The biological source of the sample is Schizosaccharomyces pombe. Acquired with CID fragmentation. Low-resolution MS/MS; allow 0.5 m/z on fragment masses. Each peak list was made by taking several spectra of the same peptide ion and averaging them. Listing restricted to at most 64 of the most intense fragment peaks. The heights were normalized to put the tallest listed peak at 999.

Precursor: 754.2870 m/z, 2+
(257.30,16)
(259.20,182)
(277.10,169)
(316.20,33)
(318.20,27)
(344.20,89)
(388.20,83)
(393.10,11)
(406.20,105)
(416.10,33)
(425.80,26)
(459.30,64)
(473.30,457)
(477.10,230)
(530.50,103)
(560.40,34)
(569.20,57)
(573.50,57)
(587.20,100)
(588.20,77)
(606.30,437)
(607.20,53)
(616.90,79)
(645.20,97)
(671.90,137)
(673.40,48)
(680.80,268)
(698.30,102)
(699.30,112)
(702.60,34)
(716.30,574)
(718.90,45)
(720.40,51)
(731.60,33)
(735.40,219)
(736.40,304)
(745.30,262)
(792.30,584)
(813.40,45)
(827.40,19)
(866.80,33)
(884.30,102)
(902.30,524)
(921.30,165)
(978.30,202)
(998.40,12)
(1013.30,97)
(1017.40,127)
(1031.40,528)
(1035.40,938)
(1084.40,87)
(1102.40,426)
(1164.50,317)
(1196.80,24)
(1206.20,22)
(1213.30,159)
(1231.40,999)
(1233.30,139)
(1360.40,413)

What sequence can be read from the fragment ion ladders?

The 2+ precursor ion, m/z 754.2870, has neutral mass 1506.559 Da.

Here is the y series, read from the C-terminus and starting from water plus a proton (19.018):
y2 277.10: +258.08 = maybe E + E
y3 406.20: +129.10 = E
y4 477.10: +70.90 = A
y5 606.30: +129.20 = E
y6 735.40: +129.10 = E
y7 792.30: +56.90 = G
y8 921.30: +129.00 = E
y9 978.30: +57.00 = G
y10 1035.40: +57.10 = G
y11 1164.50: +129.10 = E
Step from the final y ion to the whole peptide (MH+): 343.07 = residues not identified by this step

Stepping through the b ions from the N-terminus, beginning from a proton (1.007):
b? 344.20: +343.19 = residues not identified by this step
b? 473.30: +129.10 = E
b? 530.50: +57.20 = G
b? 587.20: +56.70 = G
b? 716.30: +129.10 = E
b? 902.30: +186.00 = maybe W, or A + D, or E + G, or S + V; order not shown
b? 1031.40: +129.10 = E
b? 1102.40: +71.00 = A
b? 1231.40: +129.00 = E
b? 1360.40: +129.00 = E
Spacing between the final b ion and MH+ minus water: 129.16 = E

Combined: [343.19]EGGEGEEAEEE. These steps give only the mass of each gap.

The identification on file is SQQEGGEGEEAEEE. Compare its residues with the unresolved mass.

- SQQ: calculated 343.149, observed 343.19
Whole peptide: calculated 1506.559 Da, measured 1506.559.

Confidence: 99%
Peak labels: 259.20: y2-H2O, 277.10: y2, 316.20: a3, 344.20: b3, 388.20: y3-H2O, 406.20: y3, 459.30: y4-H2O, 473.30: b4, 477.10: y4, 530.50: b5, 569.20: b6-H2O, 587.20: b6, 606.30: y5, 607.20: y5 M+1, 698.30: b7-H2O, 699.30: b7-NH3, 716.30: b7, 735.40: y6, 745.30: p-H2O 2+, 792.30: y7, 884.30: b9-H2O, 902.30: b9, 921.30: y8, 978.30: y9, 1013.30: b10-H2O, 1017.40: y10-H2O, 1031.40: b10, 1035.40: y10, 1084.40: b11-H2O, 1102.40: b11, 1164.50: y11, 1213.30: b12-H2O, 1231.40: b12, 1360.40: b13